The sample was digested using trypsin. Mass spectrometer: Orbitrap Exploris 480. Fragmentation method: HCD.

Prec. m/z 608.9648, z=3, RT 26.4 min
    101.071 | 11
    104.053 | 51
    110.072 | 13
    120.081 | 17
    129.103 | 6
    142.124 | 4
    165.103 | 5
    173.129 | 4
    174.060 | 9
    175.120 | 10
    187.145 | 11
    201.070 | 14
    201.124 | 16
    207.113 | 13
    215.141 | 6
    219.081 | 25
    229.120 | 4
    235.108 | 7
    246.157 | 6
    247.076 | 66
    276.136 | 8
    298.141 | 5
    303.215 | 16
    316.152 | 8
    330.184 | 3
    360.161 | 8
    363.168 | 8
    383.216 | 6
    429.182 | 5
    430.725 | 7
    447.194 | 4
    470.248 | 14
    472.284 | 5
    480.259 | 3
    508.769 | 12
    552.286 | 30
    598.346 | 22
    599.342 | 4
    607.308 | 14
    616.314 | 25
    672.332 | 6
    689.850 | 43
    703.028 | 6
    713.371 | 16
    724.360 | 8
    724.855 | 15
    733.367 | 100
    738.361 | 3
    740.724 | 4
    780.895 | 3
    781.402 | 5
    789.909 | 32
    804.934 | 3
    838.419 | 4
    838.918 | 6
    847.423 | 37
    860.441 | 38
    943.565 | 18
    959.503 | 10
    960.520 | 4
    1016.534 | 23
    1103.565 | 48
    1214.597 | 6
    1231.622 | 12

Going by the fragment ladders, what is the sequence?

The precursor ion at m/z 608.9648 carries charge 3+, so its neutral mass is 1823.873 Da.

y ladder, read from the C-terminal end, beginning with water plus a proton (19.018):
y1 175.120: +156.102 = R
y2 246.157: +71.037 = A
y3 383.216: +137.059 = H
y4 470.248: +87.032 = S
y5 598.346: +128.098 = K
y6 713.371: +115.025 = D
y7 860.441: +147.070 = F
y8 959.503: +99.062 = V
y9 1016.534: +57.031 = G
y10 1103.565: +87.031 = S
y11 1231.622: +128.057 = Q
What remains between the final y ion and the whole peptide (MH+)? 593.26 = a gap (residues unknown)

The b ladder begins at 1.007 (a proton) and is read from the N-terminus:
b2 247.076: +246.069 = maybe D + M; order not shown
b3 360.161: +113.085 = L/I
b4 447.194: +87.033 = S

Between the cleavages of b 447.194 and y 1231.622, by the precursor mass: 147.07 = F

The steps fix <246.069>LSFQSGVFDKSHAR, where a mass stands for residues that they leave open. L = Leu or Ile.

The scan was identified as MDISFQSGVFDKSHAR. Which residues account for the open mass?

MD accounts for the 246.069 gap (calc. 246.067).
The whole peptide comes to 1823.862 Da, against 1823.873 measured.

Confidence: 0.99
Fragment ions: 175.120 = y1 | 246.157 = y2 | 383.216 = y3 | 470.248 = y4 | 598.346 = y5 | 713.371 = y6 | 860.441 = y7 | 430.725 = y7++ | 959.503 = y8 | 480.259 = y8++ | 1016.534 = y9 | 508.769 = y9++ | 1103.565 = y10 | 552.286 = y10++ | 1231.622 = y11 | 616.314 = y11++ | 689.850 = y12++ | 733.367 = y13++ | 789.909 = y14++ | 847.423 = y15++ | 247.076 = b2 | 360.161 = b3 | 447.194 = b4 | 1214.597 = y11-NH3 | 607.308 = y11-H2O++ | 724.360 = y13-H2O++ | 724.855 = y13-NH3++ | 780.895 = y14-H2O++ | 781.402 = y14-NH3++ | 838.419 = y15-H2O++ | 429.182 = b4-H2O | 219.081 = a2 | 173.129 = internal IS-CO | 201.124 = internal IS | 207.113 = internal SF-CO | 229.120 = internal DI | 235.108 = internal SF | 276.136 = internal FQ | 298.141 = internal DIS-H2O | 316.152 = internal DIS | 363.168 = internal SFQ | 101.071 = imm(Q) | 104.053 = imm(M) | 110.072 = imm(H) | 120.081 = imm(F) | 838.918 = y15-H2O++ isotope